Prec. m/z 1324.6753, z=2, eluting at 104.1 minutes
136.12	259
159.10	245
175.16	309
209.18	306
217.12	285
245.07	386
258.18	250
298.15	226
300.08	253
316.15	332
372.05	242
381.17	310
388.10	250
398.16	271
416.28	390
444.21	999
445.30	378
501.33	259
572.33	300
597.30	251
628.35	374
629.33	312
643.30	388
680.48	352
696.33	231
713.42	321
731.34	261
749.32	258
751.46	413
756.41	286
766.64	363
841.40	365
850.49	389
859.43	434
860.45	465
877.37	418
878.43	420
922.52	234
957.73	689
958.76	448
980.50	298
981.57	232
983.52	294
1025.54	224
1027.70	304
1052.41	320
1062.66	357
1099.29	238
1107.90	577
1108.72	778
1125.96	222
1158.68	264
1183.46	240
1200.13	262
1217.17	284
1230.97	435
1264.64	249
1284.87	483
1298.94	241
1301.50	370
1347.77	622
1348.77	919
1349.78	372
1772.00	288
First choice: SGTSTPFAQPSPAAPGMLVVTNFLEK selected as M+1
ID confidence: good
Modified residues: none | Formula: C119H187N29O37S | Theoretical neutral mass: 2646.3363 Da
Peaks accounted for:
y6 751.46
y7 850.49
y9 1062.66
y12 1347.77
y21(2+) 1107.90
b8 749.32
b9 877.37
y2-H2O 258.18
b5-H2O 416.28
b8-H2O 731.34
b9-H2O 859.43
b9-NH3 860.45

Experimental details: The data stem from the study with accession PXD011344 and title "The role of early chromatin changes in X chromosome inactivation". The material is from Mus musculus. The peptides result from digestion with trypsin. Run on Orbitrap Fusion, fragmented with HCD. Fragment masses are of low resolution, good to about 0.5 m/z.